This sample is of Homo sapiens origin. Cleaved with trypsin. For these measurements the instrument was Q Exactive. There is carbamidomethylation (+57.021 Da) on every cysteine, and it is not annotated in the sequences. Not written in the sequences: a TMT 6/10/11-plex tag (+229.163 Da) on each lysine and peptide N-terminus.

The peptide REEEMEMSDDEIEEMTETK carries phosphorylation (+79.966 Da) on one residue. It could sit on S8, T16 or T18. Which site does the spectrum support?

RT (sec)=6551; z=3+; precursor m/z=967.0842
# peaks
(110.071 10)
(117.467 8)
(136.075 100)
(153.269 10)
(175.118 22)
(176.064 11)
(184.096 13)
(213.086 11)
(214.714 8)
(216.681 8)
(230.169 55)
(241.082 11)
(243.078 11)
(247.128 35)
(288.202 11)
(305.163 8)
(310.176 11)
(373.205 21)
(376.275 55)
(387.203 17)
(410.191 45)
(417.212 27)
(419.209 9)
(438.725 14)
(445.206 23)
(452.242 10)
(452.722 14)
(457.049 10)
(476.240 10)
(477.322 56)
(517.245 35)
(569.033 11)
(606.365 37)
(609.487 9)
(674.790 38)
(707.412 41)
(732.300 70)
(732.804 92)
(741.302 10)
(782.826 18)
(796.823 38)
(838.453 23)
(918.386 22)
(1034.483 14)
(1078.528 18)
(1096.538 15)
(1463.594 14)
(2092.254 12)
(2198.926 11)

Modification at S8 explains y4 at 707.412, y5 at 838.453 and y7 at 1096.538; modification at T16 does not. The signal assigned to y2 at 477.322, y3 at 606.365 and y4 at 707.412 is compatible with S8 and not with T18. The residue carrying it is S8: REEEMEMS[Phospho]DDEIEEMTETK.

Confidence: high, 99%
Fragment assignments: 230.169 -> whole tag | 376.275 -> y1 | 387.203 -> b4^2 | 452.722 -> b5^2 | 477.322 -> y2 | 517.245 -> b6^2 | 606.365 -> y3 | 674.790 -> b9-H3PO4^2 | 707.412 -> y4 | 732.300 -> b10-H3PO4^2 | 732.804 -> b10-H3PO4^2+i | 796.823 -> b11-H3PO4^2 | 838.453 -> y5 | 1078.528 -> y7-H2O | 1096.538 -> y7 | 1463.594 -> b10-H3PO4